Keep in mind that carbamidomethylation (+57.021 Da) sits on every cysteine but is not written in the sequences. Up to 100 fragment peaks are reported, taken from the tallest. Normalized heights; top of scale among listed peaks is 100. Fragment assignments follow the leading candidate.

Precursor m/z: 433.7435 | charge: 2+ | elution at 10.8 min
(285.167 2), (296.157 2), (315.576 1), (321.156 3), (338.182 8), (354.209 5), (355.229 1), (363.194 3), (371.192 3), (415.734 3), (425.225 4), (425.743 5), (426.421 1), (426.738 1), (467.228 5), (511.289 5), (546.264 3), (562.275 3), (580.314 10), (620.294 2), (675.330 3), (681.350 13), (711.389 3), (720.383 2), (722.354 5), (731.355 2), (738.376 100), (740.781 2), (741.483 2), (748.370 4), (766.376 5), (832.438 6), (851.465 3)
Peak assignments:
m/z 338.18: y2
m/z 467.23: y3
m/z 580.31: y4
m/z 681.35: y5
m/z 738.38: y6
m/z 321.16: y2-NH3
m/z 511.29: b5-H2O
m/z 675.33: b6-NH3
m/z 425.23: precursor-NH3(2+)
Match: KGTLEYR
P(correct): 99%
PTMs: none; Error: +7.7 ppm; Explained intensity: 68%; Cleavages seen: 5 of 6; Species: Flavobacterium johnsoniae; Neutral mass: 865.472 Da; Specificity: one end was not made by the enzyme; Stretches of unproven order: Y6-R7

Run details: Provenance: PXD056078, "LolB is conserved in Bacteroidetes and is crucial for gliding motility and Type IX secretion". Source species: Flavobacterium johnsoniae. Digestion enzyme: trypsin. Spectra were acquired on timsTOF Pro.